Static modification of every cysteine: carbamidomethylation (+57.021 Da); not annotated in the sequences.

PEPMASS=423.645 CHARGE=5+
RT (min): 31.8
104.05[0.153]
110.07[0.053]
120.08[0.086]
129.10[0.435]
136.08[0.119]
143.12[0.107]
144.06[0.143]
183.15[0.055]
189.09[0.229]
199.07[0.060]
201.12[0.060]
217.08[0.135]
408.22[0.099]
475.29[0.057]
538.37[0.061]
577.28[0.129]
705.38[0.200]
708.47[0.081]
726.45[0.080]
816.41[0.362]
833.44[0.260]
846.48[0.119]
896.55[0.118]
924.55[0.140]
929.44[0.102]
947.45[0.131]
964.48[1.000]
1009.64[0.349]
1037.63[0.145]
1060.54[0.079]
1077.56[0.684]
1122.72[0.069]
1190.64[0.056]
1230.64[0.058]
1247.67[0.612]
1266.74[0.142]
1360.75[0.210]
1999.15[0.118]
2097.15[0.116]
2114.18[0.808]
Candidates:
* DTAKKPIIGILMQKCRNK | 99%
PTMs: only the fixed ones; Calculated mass: 2113.1864 Da; From protein: Gamma-glutamyl hydrolase (GGH, Q92820); Protein's organism: Homo sapiens
Labelled peaks: 104.05 is immonium M; 129.10 is y1-H2O; 189.09 is a2; 199.07 is b2-H2O; 217.08 is b2; 577.28 is y4; 705.38 is y5; 816.41 is y6-NH3; 833.44 is y6; 896.55 is a9; 924.55 is b9; 947.45 is y7-NH3; 964.48 is y7; 1009.64 is a10; 1037.63 is b10; 1060.54 is y8-NH3; 1077.56 is y8; 1190.64 is y9; 1230.64 is y10-NH3; 1247.67 is y10; 1360.75 is y11; 1999.15 is y17; 2114.18 is precursor

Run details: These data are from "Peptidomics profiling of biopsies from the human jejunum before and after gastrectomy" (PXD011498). Source species: Homo sapiens. Experimental condition: material: jejunum biopsy tissue; extract: peptides, guanidine HCl homogenate, acetonitrile precipitation, HLB solid phase extraction, reduced and alkylated. The peptides were measured without protease digestion. The mass spectrometer was Q Exactive.